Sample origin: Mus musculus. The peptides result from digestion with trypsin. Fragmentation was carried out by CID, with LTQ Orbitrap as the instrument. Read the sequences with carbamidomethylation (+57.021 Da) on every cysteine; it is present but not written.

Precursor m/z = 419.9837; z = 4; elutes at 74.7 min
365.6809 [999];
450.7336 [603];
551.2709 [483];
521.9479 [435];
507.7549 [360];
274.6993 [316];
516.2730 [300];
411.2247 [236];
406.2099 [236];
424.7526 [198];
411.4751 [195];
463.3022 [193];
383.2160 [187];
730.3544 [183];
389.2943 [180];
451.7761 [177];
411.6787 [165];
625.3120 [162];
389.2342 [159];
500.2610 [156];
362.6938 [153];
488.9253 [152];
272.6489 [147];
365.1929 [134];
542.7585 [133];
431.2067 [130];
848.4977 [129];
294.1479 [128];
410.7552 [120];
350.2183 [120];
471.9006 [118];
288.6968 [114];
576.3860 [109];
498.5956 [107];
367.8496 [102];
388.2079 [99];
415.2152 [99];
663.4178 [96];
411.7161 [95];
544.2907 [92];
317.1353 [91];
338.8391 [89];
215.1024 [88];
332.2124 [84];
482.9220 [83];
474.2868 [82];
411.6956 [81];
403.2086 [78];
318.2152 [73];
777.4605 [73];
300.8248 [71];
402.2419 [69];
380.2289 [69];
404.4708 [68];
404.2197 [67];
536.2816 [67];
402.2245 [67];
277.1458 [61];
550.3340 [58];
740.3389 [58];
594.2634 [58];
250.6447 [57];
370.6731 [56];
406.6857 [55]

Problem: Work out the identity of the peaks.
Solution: {"294.1479": "y2 +M(+15.99)K", "431.2067": "y3 +H", "544.2907": "y4 +I", "272.6489": "y4(2+)", "730.3544": "y6 +GE", "365.6809": "y6(2+)", "415.2152": "y7(2+) +V", "277.1458": "y7(3+)", "450.7336": "y8(2+) +A", "300.8248": "y8(3+)", "507.7549": "y9(2+) +N", "338.8391": "y9(3+)", "551.2709": "y10(2+) +S", "367.8496": "y10(3+)", "488.9253": "y13(3+) +HIL", "521.9479": "y14(3+) +V", "350.2183": "b3 +IVH", "463.3022": "b4 +I", "576.3860": "b5 +L", "288.6968": "b5(2+)", "663.4178": "b6 +S", "332.2124": "b6(2+)", "777.4605": "b7 +N", "389.2342": "b7(2+)", "848.4977": "b8 +A", "424.7526": "b8(2+)", "474.2868": "b9(2+) +V", "383.2160": "y7-CH4SO(2+)", "406.2099": "y7-H2O(2+)", "542.7585": "y10-NH3(2+)", "380.2289": "b7-H2O(2+)"}

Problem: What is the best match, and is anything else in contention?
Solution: {"IVHILSNAVGEIHM(+15.99)K": "confident"}

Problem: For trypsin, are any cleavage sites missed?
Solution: No site was missed.